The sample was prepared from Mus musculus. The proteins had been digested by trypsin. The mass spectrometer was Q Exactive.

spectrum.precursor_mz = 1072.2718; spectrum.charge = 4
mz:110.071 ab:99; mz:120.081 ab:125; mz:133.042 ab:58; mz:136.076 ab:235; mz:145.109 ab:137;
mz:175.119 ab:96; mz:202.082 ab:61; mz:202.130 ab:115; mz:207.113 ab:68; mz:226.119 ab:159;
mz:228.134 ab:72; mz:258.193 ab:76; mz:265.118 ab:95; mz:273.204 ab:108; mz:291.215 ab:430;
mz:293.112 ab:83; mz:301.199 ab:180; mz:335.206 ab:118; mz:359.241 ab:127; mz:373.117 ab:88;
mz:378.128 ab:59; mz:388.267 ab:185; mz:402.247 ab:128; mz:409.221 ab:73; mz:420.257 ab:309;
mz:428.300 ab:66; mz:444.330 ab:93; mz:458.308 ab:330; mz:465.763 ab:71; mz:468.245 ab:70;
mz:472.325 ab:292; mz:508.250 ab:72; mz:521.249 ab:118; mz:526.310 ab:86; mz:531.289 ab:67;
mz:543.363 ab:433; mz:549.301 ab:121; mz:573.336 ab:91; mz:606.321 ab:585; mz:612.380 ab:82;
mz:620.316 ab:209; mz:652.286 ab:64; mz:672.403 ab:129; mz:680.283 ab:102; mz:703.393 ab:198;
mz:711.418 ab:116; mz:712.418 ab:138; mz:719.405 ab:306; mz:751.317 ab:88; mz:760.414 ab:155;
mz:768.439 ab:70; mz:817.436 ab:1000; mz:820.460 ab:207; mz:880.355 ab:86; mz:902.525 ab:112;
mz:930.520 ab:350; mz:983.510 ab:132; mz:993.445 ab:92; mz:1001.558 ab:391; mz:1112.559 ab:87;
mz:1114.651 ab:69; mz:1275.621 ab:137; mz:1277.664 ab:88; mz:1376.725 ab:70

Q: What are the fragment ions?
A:
* 110.07 = H immonium
* 120.08 = F immonium
* 133.04 = C(cam) immonium
* 136.08 = Y immonium
* 145.11 = cleaved tag
* 202.08 = int. NS
* 228.13 = int. LN
* 258.19 = b1
* 265.12 = int. YT
* 273.20 = y1-H2O
* 291.22 = y1
* 293.11 = int. YE
* 359.24 = b2
* 373.12 = int. PDC(+57.02)
* 378.13 = int. FDD
* 402.25 = y2-H2O
* 420.26 = y2
* 444.33 = a3
* 472.33 = b3
* 531.29 = y3-H2O
* 543.36 = b4
* 549.30 = y3
* 606.32 = y4
* 680.28 = int. PDC(+57.02)LGH
* 703.39 = b5
* 719.41 = y5
* 760.41 = b6
* 817.44 = b7
* 820.46 = y6
* 902.53 = a8
* 930.52 = b8
* 983.51 = y7
* 1001.56 = b9
* 1112.56 = y8
* 1114.65 = b10
* 1275.62 = y9

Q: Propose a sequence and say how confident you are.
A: (+144.10)-LTLAC(+57.02)GGIALNSFDDLNPDC(+57.02)LGHAELVYEYTLGEEK(+144.10) [0.99]

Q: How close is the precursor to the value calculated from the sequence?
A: Theoretical m/z = 1072.2773, thus error = -5.2 ppm.

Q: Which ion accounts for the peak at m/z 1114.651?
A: mz=1114.651; ion=b10; description=the first 10 residues (LTLACGGIAL), charge 1+

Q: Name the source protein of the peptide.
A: T-complex protein 1 subunit zeta (Cct6a, Q52KG9), residues 324 to 359.

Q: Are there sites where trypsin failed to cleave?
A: Count: 0.